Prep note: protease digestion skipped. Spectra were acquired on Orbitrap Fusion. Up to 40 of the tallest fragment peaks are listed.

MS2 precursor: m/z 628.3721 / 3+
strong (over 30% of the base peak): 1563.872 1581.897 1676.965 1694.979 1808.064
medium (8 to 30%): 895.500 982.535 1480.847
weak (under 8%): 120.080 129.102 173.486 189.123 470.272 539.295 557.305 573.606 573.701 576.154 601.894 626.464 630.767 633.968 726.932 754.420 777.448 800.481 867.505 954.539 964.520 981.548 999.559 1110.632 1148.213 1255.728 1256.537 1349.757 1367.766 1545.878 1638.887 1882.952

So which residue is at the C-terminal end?
It is glycine (G).

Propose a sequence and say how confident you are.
{"RLAESPQLSKGSLLTILG": "near certain"}

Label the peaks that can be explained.
189.123 [y2], 470.272 [b4], 557.305 [b5], 895.500 [b8], 982.535 [b9], 1110.632 [b10], 1367.766 [b13], 1480.847 [b14], 1581.897 [b15], 1694.979 [b16], 1808.064 [b17], 539.295 [b5-H2O], 964.520 [b9-H2O], 1349.757 [b13-H2O], 1563.872 [b15-H2O], 1676.965 [b16-H2O], 867.505 [a8], 954.539 [a9]

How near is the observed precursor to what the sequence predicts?
The calculated value is m/z 628.3702, and the resulting error is +3.0 ppm.